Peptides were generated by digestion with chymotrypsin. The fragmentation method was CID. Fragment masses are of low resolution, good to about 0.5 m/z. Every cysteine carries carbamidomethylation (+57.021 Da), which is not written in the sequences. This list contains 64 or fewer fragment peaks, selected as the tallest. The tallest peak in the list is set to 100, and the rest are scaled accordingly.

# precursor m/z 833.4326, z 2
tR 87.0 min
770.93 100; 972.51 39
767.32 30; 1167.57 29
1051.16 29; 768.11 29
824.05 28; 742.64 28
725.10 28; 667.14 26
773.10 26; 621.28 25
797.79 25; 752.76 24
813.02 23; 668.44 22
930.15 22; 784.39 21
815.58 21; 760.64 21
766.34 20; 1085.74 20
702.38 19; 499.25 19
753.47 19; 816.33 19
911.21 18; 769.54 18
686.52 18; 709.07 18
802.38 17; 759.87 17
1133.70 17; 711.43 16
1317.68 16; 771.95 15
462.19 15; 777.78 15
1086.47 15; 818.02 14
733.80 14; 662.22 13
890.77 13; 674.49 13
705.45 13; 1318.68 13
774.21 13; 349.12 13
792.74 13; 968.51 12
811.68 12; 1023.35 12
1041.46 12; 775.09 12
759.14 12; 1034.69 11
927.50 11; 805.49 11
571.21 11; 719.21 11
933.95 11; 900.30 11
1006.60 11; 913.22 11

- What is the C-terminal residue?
  L/I, leucine or isoleucine.

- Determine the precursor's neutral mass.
  The expression (m/z − 1.00728) × 2 evaluates to 1664.851 Da.

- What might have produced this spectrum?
  VTAKVPSSYAEALCGL (high, 99%)

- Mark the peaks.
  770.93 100 [?]; 972.51 39 [?]
767.32 30 [?]; 1167.57 29 [y11]
1051.16 29 [?]; 768.11 29 [?]
824.05 28 [?]; 742.64 28 [?]
725.10 28 [?]; 667.14 26 [?]
773.10 26 [?]; 621.28 25 [?]
797.79 25 [?]; 752.76 24 [?]
813.02 23 [?]; 668.44 22 [?]
930.15 22 [?]; 784.39 21 [?]
815.58 21 [?]; 760.64 21 [?]
766.34 20 [?]; 1085.74 20 [?]
702.38 19 [?]; 499.25 19 [b5]
753.47 19 [b8-17]; 816.33 19 [?]
911.21 18 [?]; 769.54 18 [?]
686.52 18 [?]; 709.07 18 [?]
802.38 17 [?]; 759.87 17 [?]
1133.70 17 [b11]; 711.43 16 [?]
1317.68 16 [b13]; 771.95 15 [?]
462.19 15 [y4]; 777.78 15 [?]
1086.47 15 [?]; 818.02 14 [?]
733.80 14 [?]; 662.22 13 [y6]
890.77 13 [?]; 674.49 13 [?]
705.45 13 [?]; 1318.68 13 [b13 M+1]
774.21 13 [?]; 349.12 13 [y3]
792.74 13 [?]; 968.51 12 [?]
811.68 12 [?]; 1023.35 12 [?]
1041.46 12 [?]; 775.09 12 [?]
759.14 12 [?]; 1034.69 11 [?]
927.50 11 [?]; 805.49 11 [?]
571.21 11 [?]; 719.21 11 [?]
933.95 11 [?]; 900.30 11 [?]
1006.60 11 [?]; 913.22 11 [?]

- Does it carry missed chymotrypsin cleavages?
  The number of missed sites is 2: after Y9 and L13.

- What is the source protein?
  IgGFc-binding protein (FCGBP, Q9Y6R7), residues 987 to 1002.

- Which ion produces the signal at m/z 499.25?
  The peak at m/z 499.25 comes from b5, that is, the first 5 residues (VTAKV), charge 1+.

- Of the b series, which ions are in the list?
  b5, b11 and b13.